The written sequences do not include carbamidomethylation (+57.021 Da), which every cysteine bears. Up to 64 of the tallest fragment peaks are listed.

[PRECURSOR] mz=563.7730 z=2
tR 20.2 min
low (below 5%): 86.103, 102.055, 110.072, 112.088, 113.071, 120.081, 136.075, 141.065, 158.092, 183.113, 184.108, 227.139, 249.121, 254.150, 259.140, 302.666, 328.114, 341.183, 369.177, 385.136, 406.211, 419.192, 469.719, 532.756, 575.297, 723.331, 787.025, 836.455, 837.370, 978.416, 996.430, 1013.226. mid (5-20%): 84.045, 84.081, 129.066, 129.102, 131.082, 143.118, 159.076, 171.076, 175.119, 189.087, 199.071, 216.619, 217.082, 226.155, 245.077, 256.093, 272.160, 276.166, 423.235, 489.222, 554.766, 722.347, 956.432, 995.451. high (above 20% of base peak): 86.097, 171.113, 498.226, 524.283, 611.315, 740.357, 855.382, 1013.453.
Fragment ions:
- y_1 +R, 175.119
- y_2 +T, 276.166
- y_3 +F, 423.235
- y_4 +T, 524.283
- y_5 +S, 611.315
- y_6 +E, 740.357
- y_7 +D, 855.382
- y_8 +T, 956.432
- y_9 +G, 1013.453
- b_2 +LG, 171.113
- b_3 +T, 272.160
- y_1-NH3, 158.092
- y_2-NH3, 259.140
- y_3-NH3, 406.211
- y_6-H2O, 722.347
- y_6-NH3, 723.331
- y_7-H2O, 837.370
- y_7-H2O 2+, 419.192
- y_8-H2O 2+, 469.719
- y_9-H2O, 995.451
- y_9-NH3, 996.430
- b_3-H2O, 254.150
- b_4-H2O, 369.177
- a_2, 143.118
- prec-H2O 2+, 554.766
- int(GT-CO), 131.082
- int(GT-H2O), 141.065
- int(GT), 159.076
- int(ST-H2O), 171.076
- int(ST), 189.087
- int(TD-H2O), 199.071
- int(TD), 217.082
- int(DE), 245.077
- int(TF), 249.121
- imm. E-H2O, 84.045
- imm. L/I, 86.097
- imm. E, 102.055
- imm. R-NH3, 112.088
- imm. F, 120.081
Sequence: LGTDESTFTR - 0.99
PTMs: none
Chemical formula: C47H75N13O19
Calculated mass: 1125.5302 Da
Precursor mass error: +1.1 ppm
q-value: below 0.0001
Species: Echinococcus multilocularis

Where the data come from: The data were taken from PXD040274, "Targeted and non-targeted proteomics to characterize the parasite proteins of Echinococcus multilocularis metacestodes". Sample from Echinococcus multilocularis. Sample conditions: material: metacestode vesicle tissue; method: nanoLC C18, Q Exactive, data-dependent label-free. Peptides were generated by digestion with trypsin. Precursors were fragmented using HCD.